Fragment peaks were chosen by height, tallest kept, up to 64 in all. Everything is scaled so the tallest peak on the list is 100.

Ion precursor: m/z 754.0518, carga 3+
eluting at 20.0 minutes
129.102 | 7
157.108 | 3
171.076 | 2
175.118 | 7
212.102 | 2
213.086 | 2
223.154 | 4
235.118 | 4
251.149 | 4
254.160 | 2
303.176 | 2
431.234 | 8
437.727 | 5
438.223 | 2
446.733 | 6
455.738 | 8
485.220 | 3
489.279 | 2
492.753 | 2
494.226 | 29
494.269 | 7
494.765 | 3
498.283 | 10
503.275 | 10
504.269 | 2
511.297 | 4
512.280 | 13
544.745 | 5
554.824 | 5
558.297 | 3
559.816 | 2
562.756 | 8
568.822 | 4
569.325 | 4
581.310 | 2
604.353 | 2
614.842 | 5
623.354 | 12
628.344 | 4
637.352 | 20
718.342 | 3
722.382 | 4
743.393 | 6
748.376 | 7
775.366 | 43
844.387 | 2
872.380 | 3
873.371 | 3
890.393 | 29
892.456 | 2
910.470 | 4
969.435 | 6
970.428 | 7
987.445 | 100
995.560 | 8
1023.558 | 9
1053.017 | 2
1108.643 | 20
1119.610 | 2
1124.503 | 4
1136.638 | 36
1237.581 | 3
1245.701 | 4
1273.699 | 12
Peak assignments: y1-H2O (157.108), y1 (175.118), PN internal (212.102), PN(+0.98) internal (213.086), LH-CO internal (223.154), HP internal (235.118), LH internal (251.149), b2 (254.160), y3 (303.176), y4 (431.234), b8-H2O++ (446.733), b8++ (455.738), y10-H2O++ (485.220), y10++ (494.226), b4-NH3 (494.269), b9-H2O++ (503.275), b4 (511.297), b9++ (512.280), b10-H2O++ (559.816), y11++ (562.756), b10++ (568.822), b10++ iso1 (569.325), b11-H2O++ (628.344), b11++ (637.352), y7 (718.342), b13++ (743.393), precursor-NH3+++ (748.376), y8 (775.366), y9-H2O (872.380), y9-NH3 (873.371), y9 (890.393), b8-H2O (892.456), b8 (910.470), y10-H2O (969.435), y10-NH3 (970.428), y10 (987.445), a9 (995.560), b9 (1023.558), a10 (1108.643), b10-NH3 (1119.610), y11 (1124.503), b10 (1136.638), y12 (1237.581), a11 (1245.701), b11 (1273.699)
Match: RPKEPNSTILHPN(+0.98)GGTEQGAR
Confidence in the match: 99%
Other candidates: none found
Modified residues: deamidation on N13
Monoisotopic mass: 2259.1356 Da
Mass error: -0.9 ppm
Bond coverage: 12 of 20
Source protein: Plasma membrane ascorbate-dependent reductase CYBRD1 (CYBRD1, Q53TN4)
Organism: Homo sapiens
Observed mass: 2259.134 Da
Order not shown by the fragments: R1-P2, K3-E4, P5-T8, G15-E17, G19-A20

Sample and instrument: Species of origin: Homo sapiens. Sample conditions: clinical group: histologically normal; time: fetal; material: testis; extract: basic reversed-phase peptide fractionation; method: basic reversed-phase fractionation, LTQ Orbitrap Elite; fraction: 29. The peptides result from digestion with trypsin. Fragmentation used: HCD.